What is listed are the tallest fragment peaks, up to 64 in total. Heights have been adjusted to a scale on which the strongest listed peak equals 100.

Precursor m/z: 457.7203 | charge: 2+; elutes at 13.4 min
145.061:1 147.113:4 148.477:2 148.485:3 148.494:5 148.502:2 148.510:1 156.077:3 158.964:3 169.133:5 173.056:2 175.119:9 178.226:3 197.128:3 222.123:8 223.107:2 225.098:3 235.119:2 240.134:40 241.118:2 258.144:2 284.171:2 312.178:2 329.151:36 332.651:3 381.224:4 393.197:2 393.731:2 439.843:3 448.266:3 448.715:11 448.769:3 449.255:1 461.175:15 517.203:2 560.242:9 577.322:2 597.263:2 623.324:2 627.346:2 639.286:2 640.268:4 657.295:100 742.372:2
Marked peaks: y1 +R at 175.12 | y2 +H at 312.18 | y3 +C(mmts) at 461.18 | y4 +V at 560.24 | y5 +P at 657.30 | y5^2+ at 329.15 | y6^2+ +K at 393.20 | b2 +EK at 258.14 | y5-NH3 at 640.27 | b2-H2O at 240.13 | b2-NH3 at 241.12 | precursor-H2O^2+ at 448.72 | internal-PV-CO at 169.13 | internal-PV at 197.13
Best candidate: EKPVC(mmts)HR [0.99]
PTMs: methylthio (MMTS) blocking on C5
Chemical formula: C37H63N13O10S2
Mass error: -0.2 ppm
Cleavages seen: 6 of 6
Source protein: Protein ELYS (Ahctf1, Q8CJF7)
Taxon: Mus musculus

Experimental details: The sample analysed here came from Mus musculus. Anti-FLAG M2 co-immunoprecipitation from nuclear extracts of Tbl1x-3xFlag trophoblast stem cells; on-bead trypsin/LysC digestion; nano RSLC coupled to Orbitrap Fusion Lumos or Q Exactive HF. Conditions of this sample: strain: TSGFP trophoblast stem cell line; material: trophoblast stem cells; genotype: Tbl1x-3xFlag overexpression; treatment: PD0325901; dose: 3 µM; extract: anti-FLAG co-immunoprecipitation of nuclear extract, on-bead digest; method: Orbitrap Fusion Lumos. The protease here was trypsin. Fragmentation technique: HCD.